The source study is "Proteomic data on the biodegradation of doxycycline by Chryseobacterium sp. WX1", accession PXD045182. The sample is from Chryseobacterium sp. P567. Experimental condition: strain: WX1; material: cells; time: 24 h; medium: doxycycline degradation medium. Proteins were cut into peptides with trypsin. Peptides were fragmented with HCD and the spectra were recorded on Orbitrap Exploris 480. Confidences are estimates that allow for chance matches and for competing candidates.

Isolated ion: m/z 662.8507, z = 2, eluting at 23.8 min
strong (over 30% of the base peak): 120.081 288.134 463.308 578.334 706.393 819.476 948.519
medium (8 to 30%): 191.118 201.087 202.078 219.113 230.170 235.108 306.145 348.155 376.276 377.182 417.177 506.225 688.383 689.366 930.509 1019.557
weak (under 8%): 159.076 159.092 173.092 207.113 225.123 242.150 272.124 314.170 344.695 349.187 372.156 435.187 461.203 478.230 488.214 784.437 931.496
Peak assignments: 376.276 (y1+ +K[+229.1629]); 463.308 (y2+ +S); 578.334 (y3+ +D); 706.393 (y4+ +Q); 819.476 (y5+ +L); 948.519 (y6+ +E); 1019.557 (y7+ +A); 159.076 (b2+ +AS); 306.145 (b3+ +F); 377.182 (b4+ +A); 506.225 (b5+ +E); 688.383 (y4-H2O+); 689.366 (y4-NH3+); 930.509 (y6-H2O+); 931.496 (y6-NH3+); 288.134 (b3-H2O+); 488.214 (b5-H2O+); 349.187 (a4+); 478.230 (a5+); 173.092 (int. AE-CO); 191.118 (int. FA-CO); 201.087 (int. AE); 207.113 (int. SF-CO); 219.113 (int. FA); 235.108 (int. SF); 242.150 (int. LQ); 314.170 (int. AEL); 348.155 (int. FAE); 435.187 (int. SFAE); 120.081 (imm(F)); 230.170 (intact tag)
Ranking:
* ASFAELQDSK[+229.1629] [99%]
PTMs: a TMT 6/10/11-plex tag on K10 | Intensity explained: 93% | Bond coverage: 8 of 9 | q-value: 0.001 | Protein: Lysine--tRNA ligase (lysS, A0AAD0YZA9) | Location: 64-73 | Precursor neutral mass: 1323.687 Da